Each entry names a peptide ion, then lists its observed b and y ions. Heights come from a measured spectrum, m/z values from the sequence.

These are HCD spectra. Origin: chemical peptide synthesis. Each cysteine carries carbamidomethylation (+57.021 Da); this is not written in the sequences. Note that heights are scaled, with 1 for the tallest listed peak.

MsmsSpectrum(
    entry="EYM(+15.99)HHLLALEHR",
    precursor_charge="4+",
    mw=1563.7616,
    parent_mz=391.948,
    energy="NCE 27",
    msms={156.59: (0.29, "y_2^2"), 175.12: (0.46, "y_1"), 277.66: (0.16, "y_4^2"), 312.18: (1.00, "y_2"), 313.17: (0.38, "y_5^2"), 330.19: (0.11, "y_8^3"), 369.72: (0.22, "y_6^2"), 375.88: (0.21, "y_9^3"), 414.18: (0.05, "b_6^2"), 424.89: (0.07, "y_10^3"), 426.26: (0.07, "y_7^2"), 441.22: (0.73, "y_3"), 464.22: (0.06, "b_11^3"), 479.25: (0.03, "y_11^3"), 494.79: (0.15, "y_8^2"), 506.24: (0.06, "b_8^2"), 554.30: (0.46, "y_4"), 563.32: (0.06, "y_9^2"), 625.34: (0.60, "y_5"), 738.43: (0.16, "y_6"), 851.51: (0.03, "y_7")}
)

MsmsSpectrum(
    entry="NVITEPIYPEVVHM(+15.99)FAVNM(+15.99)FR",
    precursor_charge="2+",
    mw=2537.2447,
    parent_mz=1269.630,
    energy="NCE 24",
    msms={175.12: (0.06, "y_1"), 214.12: (0.22, "b_2"), 327.20: (0.27, "b_3"), 428.25: (0.15, "b_4"), 557.29: (0.22, "b_5"), 583.27: (0.07, "y_4"), 767.43: (0.07, "b_7"), 804.89: (0.10, "y_13^2"), 886.42: (0.14, "y_14^2"), 900.44: (0.09, "y_7"), 930.49: (0.22, "b_8"), 991.49: (1.00, "y_16^2"), 1047.47: (0.09, "y_8"), 1106.53: (0.32, "y_18^2"), 1163.07: (0.16, "y_19^2"), 1184.53: (0.15, "y_9"), 1382.67: (0.06, "y_11"), 1608.77: (0.66, "y_13"), 1771.83: (0.17, "y_14"), 1981.97: (0.32, "y_16")}
)

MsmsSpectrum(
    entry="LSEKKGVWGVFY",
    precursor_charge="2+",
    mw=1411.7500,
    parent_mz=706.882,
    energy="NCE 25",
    msms={182.08: (0.12, "y_1"), 201.12: (0.14, "b_2"), 329.15: (1.00, "y_2"), 428.22: (0.02, "y_3"), 458.26: (0.03, "b_4"), 464.77: (0.04, "b_8^2"), 485.24: (0.04, "y_4"), 493.28: (0.05, "b_9^2"), 542.30: (0.04, "y_9^2"), 542.81: (0.55, "b_10^2"), 586.36: (0.07, "b_5"), 606.82: (0.10, "y_10^2"), 616.35: (0.86, "b_11^2"), 643.38: (0.03, "b_6"), 650.34: (0.24, "y_11^2"), 671.32: (0.10, "y_5"), 742.45: (0.22, "b_7"), 770.39: (0.01, "y_6"), 827.41: (0.01, "y_7"), 928.53: (0.17, "b_8"), 955.50: (0.07, "y_8"), 985.55: (0.08, "b_9"), 1083.60: (0.07, "y_9"), 1084.61: (0.61, "b_10"), 1212.64: (0.05, "y_10"), 1231.68: (0.04, "b_11"), 1299.67: (0.01, "y_11")}
)

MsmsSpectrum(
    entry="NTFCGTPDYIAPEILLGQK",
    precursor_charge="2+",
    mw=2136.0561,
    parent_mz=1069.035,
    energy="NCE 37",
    msms={147.11: (0.17, "y_1"), 216.10: (0.65, "b_2"), 275.17: (0.08, "y_2"), 332.19: (0.62, "y_3"), 363.17: (0.32, "b_3"), 445.28: (0.55, "y_4"), 558.36: (0.49, "y_5"), 671.45: (0.24, "y_6"), 897.54: (1.00, "y_8"), 968.58: (0.54, "y_9"), 1081.66: (0.07, "y_10"), 1244.72: (0.15, "y_11"), 1456.80: (0.30, "y_13")}
)